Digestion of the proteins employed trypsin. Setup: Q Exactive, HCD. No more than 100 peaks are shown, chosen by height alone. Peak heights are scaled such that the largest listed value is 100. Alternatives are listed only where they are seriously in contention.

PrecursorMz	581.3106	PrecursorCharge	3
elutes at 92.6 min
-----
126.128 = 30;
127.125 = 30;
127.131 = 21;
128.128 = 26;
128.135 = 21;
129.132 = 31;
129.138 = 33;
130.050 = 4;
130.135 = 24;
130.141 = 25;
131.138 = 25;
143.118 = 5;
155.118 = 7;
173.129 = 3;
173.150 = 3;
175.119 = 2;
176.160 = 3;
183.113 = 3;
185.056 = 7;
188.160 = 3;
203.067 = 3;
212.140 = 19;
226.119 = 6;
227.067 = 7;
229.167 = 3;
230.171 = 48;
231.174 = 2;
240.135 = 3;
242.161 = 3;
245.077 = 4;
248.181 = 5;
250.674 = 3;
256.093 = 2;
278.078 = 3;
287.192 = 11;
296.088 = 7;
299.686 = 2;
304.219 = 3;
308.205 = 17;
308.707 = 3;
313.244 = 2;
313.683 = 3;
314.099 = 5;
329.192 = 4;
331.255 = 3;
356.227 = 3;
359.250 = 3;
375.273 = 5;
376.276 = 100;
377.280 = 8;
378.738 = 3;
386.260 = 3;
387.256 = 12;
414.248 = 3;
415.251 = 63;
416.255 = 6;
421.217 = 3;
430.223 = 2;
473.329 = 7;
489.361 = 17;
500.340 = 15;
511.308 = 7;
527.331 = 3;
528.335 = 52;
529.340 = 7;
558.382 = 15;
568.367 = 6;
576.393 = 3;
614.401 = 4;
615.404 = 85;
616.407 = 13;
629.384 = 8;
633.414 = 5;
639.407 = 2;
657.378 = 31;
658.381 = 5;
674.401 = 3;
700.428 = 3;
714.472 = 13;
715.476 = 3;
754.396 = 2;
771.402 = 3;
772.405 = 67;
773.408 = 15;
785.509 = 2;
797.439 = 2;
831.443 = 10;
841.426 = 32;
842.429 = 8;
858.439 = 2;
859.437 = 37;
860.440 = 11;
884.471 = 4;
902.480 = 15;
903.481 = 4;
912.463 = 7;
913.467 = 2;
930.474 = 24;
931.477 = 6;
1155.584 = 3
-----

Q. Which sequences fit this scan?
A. [TMT6plex]-GQLEDSAVGS[Phospho]LK[TMT6plex] (very high)

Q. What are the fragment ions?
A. 126.128 -> reporter ion, 127.125 -> reporter ion, 127.131 -> reporter ion, 128.128 -> reporter ion, 128.135 -> reporter ion, 129.132 -> reporter ion, 129.138 -> reporter ion, 130.135 -> reporter ion, 130.141 -> reporter ion, 131.138 -> reporter ion, 185.056 -> int DS-H2O, 203.067 -> int DS, 227.067 -> int ED-H2O, 230.171 -> intact tag, 231.174 -> intact tag isotope, 245.077 -> int ED, 287.192 -> b1, 308.205 -> y4-H3PO4^2, 308.707 -> y4-H3PO4^2 isotope, 359.250 -> y1-NH3, 376.276 -> y1, 377.280 -> y1 isotope, 387.256 -> a2, 415.251 -> b2, 416.255 -> b2 isotope, 489.361 -> y2, 500.340 -> a3, 511.308 -> b3-NH3, 528.335 -> b3, 529.340 -> b3 isotope, 558.382 -> y3-H3PO4, 615.404 -> y4-H3PO4, 616.407 -> y4-H3PO4 isotope, 629.384 -> a4, 657.378 -> b4, 658.381 -> b4 isotope, 714.472 -> y5-H3PO4, 715.476 -> y5-H3PO4 isotope, 754.396 -> b5-H2O, 772.405 -> b5, 773.408 -> b5 isotope, 785.509 -> y6-H3PO4, 831.443 -> a6, 841.426 -> b6-H2O, 842.429 -> b6-H2O isotope, 859.437 -> b6, 860.440 -> b6 isotope, 902.480 -> a7, 903.481 -> a7 isotope, 912.463 -> b7-H2O, 913.467 -> b7-H2O isotope, 930.474 -> b7, 931.477 -> b7 isotope, 1155.584 -> b10-H3PO4

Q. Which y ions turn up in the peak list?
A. y1 and y2.

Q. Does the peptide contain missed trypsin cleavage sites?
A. The peptide contains none.

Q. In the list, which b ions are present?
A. b1, b2, b3, b4, b5, b6 and b7.

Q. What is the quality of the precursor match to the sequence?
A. Calc. m/z 581.3094, error +2.0 ppm.